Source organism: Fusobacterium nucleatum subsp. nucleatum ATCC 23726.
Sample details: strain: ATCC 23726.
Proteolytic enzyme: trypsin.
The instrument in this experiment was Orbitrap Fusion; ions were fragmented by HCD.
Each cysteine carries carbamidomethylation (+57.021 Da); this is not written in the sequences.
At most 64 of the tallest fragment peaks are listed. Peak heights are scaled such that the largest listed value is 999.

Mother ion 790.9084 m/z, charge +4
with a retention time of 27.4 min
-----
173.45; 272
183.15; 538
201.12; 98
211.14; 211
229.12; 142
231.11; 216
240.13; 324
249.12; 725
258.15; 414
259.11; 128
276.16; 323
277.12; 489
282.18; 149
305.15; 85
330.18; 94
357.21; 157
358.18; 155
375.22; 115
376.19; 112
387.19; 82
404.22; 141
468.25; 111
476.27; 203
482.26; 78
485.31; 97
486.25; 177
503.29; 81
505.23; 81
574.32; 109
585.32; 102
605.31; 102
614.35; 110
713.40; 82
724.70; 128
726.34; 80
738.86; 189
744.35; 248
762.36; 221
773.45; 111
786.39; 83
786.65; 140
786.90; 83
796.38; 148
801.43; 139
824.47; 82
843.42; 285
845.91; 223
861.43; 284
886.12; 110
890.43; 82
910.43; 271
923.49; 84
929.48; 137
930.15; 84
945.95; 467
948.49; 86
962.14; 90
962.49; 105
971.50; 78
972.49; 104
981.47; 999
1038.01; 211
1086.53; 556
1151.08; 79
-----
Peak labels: [(183.15, "int. PI-CO"), (211.14, "int. PI"), (229.12, "int. VE"), (249.12, "a2+"), (258.15, "y2-H2O+"), (259.11, "b2-H2O+"), (276.16, "y2+"), (277.12, "b2+"), (357.21, "y3-H2O+"), (358.18, "b3-H2O+"), (375.22, "y3+"), (376.19, "b3+"), (387.19, "int. EKE"), (476.27, "y4+"), (485.31, "int. KEVK"), (486.25, "b8-H2O++"), (505.23, "b4+"), (605.31, "y5+"), (724.70, "y19+++"), (738.86, "y12++"), (744.35, "b6-H2O+"), (762.36, "b6+"), (786.39, "prec-H2O++++"), (786.65, "prec-NH3++++"), (786.90, "prec-NH3++++ 13C"), (796.38, "y13++"), (801.43, "y7+"), (843.42, "y22+++"), (845.91, "y14++"), (861.43, "b7+"), (886.12, "y23+++"), (910.43, "y15++"), (929.48, "b24+++"), (945.95, "y16++"), (948.49, "y8+"), (962.49, "b25+++"), (971.50, "b8-H2O+"), (972.49, "b8-NH3+"), (981.47, "y17++"), (1038.01, "y18++"), (1086.53, "y19++")]
ID: EFVEKEVKPIAAEVDENERFPVETVEK, probability 99%
Chemical formula: C141H222N34O48; Monoisotopic mass: 3159.5976 Da; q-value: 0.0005; Precursor neutral mass: 3159.604 Da; Residues the ladder does not order: E1-F2, E16-R19, P21-V22, E26-K27